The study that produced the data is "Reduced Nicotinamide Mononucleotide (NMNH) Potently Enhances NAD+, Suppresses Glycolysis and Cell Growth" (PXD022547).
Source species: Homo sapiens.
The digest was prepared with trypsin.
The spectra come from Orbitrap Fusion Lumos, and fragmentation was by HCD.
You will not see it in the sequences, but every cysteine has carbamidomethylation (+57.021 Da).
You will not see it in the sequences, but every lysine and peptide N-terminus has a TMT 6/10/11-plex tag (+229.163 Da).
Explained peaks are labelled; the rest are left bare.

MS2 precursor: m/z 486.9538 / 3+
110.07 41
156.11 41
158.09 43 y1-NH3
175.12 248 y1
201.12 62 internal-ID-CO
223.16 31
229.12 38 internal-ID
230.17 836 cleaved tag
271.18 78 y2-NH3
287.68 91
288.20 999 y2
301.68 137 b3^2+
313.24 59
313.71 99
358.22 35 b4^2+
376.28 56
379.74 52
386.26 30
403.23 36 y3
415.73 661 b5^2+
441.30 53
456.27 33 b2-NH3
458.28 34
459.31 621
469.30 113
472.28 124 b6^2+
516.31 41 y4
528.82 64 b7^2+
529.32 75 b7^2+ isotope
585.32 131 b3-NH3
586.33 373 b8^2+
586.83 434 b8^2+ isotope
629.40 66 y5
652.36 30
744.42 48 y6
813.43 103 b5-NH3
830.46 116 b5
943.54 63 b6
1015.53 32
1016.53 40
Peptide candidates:
* RSEIDLLDIR | near certain, 99%
Molecular formula: C60[13C]4H112N17[15N]O20
Precursor error: -0.6 ppm
Intensity explained: 77%
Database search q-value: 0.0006
Protein: Annexin A3 (ANXA3, P12429)
Protein positions: 279-288
Cleavage: one end was not made by the enzyme
Order taken from the database: R1-E3